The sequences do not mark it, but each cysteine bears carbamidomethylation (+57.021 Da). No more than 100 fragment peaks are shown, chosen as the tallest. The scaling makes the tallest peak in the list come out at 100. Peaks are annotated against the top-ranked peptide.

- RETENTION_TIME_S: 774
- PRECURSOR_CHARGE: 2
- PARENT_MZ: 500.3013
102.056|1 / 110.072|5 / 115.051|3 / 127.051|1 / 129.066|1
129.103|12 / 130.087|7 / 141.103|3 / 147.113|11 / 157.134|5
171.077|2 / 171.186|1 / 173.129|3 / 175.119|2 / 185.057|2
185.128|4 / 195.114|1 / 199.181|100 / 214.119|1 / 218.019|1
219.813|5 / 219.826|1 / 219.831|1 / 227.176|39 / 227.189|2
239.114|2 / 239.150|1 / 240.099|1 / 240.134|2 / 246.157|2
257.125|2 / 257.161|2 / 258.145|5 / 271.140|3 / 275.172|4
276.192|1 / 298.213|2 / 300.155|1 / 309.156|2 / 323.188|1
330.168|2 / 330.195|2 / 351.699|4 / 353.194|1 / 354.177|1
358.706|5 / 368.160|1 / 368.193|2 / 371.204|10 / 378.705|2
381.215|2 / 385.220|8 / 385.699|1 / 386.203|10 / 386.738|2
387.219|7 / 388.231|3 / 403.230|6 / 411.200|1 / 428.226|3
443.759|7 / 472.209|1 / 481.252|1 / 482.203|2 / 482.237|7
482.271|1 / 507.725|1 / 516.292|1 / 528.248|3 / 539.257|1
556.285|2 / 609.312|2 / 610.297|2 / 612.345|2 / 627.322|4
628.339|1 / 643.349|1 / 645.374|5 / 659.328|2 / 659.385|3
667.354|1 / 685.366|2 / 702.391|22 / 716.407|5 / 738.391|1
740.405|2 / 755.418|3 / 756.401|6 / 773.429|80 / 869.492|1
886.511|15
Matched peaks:
y1 +K: 147.113
y2 +Q: 275.172
y3 +Q: 403.230
y4 +K(+114.04): 645.374
y4 2+: 323.188
y5 +G: 702.391
y5 2+: 351.699
y6 +A: 773.429
y6 2+: 387.219
y7 +L: 886.511
y7 2+: 443.759
b2 +IL: 227.176
b3 +A: 298.213
y1-H2O: 129.103
y1-NH3: 130.087
y2-H2O: 257.161
y2-NH3: 258.145
y3-H2O: 385.220
y3-NH3: 386.203
y4-NH3: 628.339
y5-NH3: 685.366
y6-NH3: 756.401
y6-NH3 2+: 378.705
y7-NH3: 869.492
a2: 199.181
int AG: 129.066
int LA-CO: 157.134
int LA: 185.128
int QQ: 257.125
int K(+114.04)Q: 371.204
int GK(+114.04)Q: 428.226
int GK(+114.04)QQ: 556.285
Rank 1: ILAGK(+114.04)QQK
How sure: 99%
Mods: a diglycine remnant of ubiquitin on K5
Calculated monoisotopic mass: 998.5873 Da
Error: +0.8 ppm
Explained intensity: 76%
Cleavages seen: 7 of 7
From protein: Transmembrane protein 161B (TMEM161B, Q8NDZ6)
Order taken from the database: none

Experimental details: The sample is from Homo sapiens. Conditions of this sample: strain: U2OS; material: cells; treatment: MG132 (proteasome inhibitor); dose: 10 µM; time: 4 h; medium: DMEM with 10% fetal bovine serum; extract: diGly (K-ε-GG) antibody enrichment; fraction: pool P1. The digestion used trypsin. Precursors were fragmented using HCD; instrument: Q Exactive.